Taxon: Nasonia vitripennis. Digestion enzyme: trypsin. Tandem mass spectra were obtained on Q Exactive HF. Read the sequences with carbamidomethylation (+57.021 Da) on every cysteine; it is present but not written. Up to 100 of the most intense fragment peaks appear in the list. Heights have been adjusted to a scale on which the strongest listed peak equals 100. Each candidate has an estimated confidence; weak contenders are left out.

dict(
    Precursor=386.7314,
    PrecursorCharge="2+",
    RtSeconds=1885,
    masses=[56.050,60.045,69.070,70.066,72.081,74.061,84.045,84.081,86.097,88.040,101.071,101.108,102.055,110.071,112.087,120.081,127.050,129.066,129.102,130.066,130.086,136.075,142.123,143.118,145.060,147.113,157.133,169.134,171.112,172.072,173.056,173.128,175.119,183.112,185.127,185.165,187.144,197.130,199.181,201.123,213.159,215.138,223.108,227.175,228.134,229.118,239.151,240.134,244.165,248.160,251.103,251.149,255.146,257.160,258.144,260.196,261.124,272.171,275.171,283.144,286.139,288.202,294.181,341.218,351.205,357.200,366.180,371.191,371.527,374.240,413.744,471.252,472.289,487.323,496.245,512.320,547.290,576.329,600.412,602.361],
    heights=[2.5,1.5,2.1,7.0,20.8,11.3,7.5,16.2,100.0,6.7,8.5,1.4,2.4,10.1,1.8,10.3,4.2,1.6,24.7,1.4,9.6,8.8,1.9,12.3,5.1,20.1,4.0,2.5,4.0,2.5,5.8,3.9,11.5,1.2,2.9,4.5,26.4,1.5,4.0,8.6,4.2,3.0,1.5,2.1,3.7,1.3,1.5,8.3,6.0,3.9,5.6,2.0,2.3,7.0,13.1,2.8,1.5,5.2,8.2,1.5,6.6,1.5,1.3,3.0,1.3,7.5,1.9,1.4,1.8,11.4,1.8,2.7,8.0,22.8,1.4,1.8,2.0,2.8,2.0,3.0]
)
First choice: DGILVQK
Chance of being right: 99%
Lower-ranked matches: none found
Modified residues: none | Intensity explained: 62% | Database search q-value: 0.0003 | From protein: Succinate--CoA ligase [GDP-forming] subunit beta, mitochondrial (100123453, A0A7M7QLG8) | Residues: 126-132
Peak identities:
imm L/I	86.097
y1-H2O	129.102
y4	487.323
imm V	72.081
y1	147.113
imm K-NH3	84.081
a3	258.144
int GI-CO	143.118
y3	374.240
y1-NH3	130.086
imm Q	101.071
y2	275.171
imm Q-NH3	84.045
y2-H2O	257.160
a1	88.040
b3	286.139
y4^2	244.165
b2	173.056
a2	145.060
int LV-CO	185.165
int LV	213.159
int GI	171.112
int IL-CO	199.181
int VQ	228.134
int LVQ	341.218
int IL	227.175
y5	600.412
imm K	101.108